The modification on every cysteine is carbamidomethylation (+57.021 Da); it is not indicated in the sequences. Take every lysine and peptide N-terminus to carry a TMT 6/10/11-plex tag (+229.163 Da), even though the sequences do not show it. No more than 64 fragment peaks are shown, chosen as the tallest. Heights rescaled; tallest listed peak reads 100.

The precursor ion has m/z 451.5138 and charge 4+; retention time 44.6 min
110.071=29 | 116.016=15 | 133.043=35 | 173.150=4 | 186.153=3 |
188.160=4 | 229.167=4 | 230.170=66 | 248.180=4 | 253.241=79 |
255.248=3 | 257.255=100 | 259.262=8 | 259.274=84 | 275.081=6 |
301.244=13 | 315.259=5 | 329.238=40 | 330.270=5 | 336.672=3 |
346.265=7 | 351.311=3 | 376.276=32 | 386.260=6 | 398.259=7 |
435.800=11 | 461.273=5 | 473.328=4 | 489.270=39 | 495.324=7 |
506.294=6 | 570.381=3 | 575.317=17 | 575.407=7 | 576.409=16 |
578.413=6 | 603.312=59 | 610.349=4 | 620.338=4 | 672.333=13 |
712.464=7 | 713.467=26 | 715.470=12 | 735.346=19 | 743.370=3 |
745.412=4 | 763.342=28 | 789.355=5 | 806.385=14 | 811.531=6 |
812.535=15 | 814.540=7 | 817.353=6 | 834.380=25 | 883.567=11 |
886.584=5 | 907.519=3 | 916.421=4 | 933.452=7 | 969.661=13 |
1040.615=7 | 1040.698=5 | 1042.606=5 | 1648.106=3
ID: VCNCAVHKK
Confidence: secure
Formula: C69[13C]12H138N19[15N]3O19S2 | Calculated monoisotopic mass: 1802.0264 Da | Explained intensity: 47% | Bonds covered: 7 of 8 | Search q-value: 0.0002 | Protein match: protein kinase C (MGAL_10B011140, A0A8B6HM84) | Residues: 26-34 | Measured neutral mass: 1802.026 Da
Peak assignments:
230.170	intact tag
603.312	b3+
329.238	b1+
489.270	b2+
133.043	Imm-C(cam)
376.276	y1+
110.071	Imm-H
763.342	b4+
834.380	b5+
735.346	a4+
575.317	a3+
806.385	a5+
301.244	a1+
969.661	y4+
435.800	y3++
933.452	b6+
817.353	b5-NH3+
1040.698	y5+
461.273	a2+
916.421	b6-NH3+

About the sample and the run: The sample derives from Mytilus galloprovincialis. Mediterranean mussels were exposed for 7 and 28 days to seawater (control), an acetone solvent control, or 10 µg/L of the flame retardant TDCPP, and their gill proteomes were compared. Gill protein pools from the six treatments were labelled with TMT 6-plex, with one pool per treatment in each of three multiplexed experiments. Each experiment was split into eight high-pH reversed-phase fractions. Recorded for this sample: run type: fraction series; material: gills; mixed conditions: control, solvent control (acetone) and TDCPP 10 µg/L at 7 and 28 days; extract: high pH reversed-phase peptide fraction; fraction: fraction 7. Digest: trypsin. The instrument in this experiment was LTQ Orbitrap Elite.